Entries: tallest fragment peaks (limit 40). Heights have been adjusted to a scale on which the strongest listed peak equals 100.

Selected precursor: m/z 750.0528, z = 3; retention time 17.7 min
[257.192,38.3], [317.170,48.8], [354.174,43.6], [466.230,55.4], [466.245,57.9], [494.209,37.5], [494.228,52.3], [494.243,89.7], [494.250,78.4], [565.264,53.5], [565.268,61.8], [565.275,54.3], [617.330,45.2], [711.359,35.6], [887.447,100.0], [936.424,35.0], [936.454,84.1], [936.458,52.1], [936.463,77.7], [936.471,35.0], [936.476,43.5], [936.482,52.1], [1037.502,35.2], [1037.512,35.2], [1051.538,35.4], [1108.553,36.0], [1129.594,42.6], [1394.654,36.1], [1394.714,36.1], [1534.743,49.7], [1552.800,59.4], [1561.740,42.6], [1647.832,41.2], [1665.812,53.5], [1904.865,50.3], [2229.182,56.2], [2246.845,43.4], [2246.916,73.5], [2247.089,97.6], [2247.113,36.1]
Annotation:
711.36,y6
936.45,y8 +PQ
1037.50,y9 +T
1108.55,y10 +A
1394.71,y13 +GKT
1552.80,y15 +GT
1534.74,y15-H2O
1051.54,y20-NH3++
494.24,b4-H2O
565.28,b5-H2O
1647.83,b16-H2O
Match: EPVWAIGTGKTATPQQAQEVH (confidence 0.90)
Mods: none
Formula: C99H154N28O32
Mass error: +3.6 ppm
Share of listed intensity explained: 27%
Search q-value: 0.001
Neutral mass: 2247.137 Da

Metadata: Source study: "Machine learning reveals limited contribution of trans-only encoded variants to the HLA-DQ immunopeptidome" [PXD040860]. Organism of origin: Homo sapiens. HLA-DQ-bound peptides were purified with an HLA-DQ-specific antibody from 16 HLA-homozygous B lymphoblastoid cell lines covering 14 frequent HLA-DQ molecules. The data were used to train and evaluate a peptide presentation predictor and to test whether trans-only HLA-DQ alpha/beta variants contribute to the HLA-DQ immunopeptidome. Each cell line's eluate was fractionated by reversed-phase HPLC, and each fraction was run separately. Sample details: run type: fraction series; strain: IHW09052; material: HLA-homozygous B lymphoblastoid cells; medium: RPMI with 15% fetal bovine serum and sodium pyruvate; extract: HLA-DQ-bound peptides (SPVL3 antibody affinity eluate); fraction: RP-HPLC fraction 20. Protease treatment was omitted before the peptides were measured. What were the spectra measured on? TripleTOF 5600.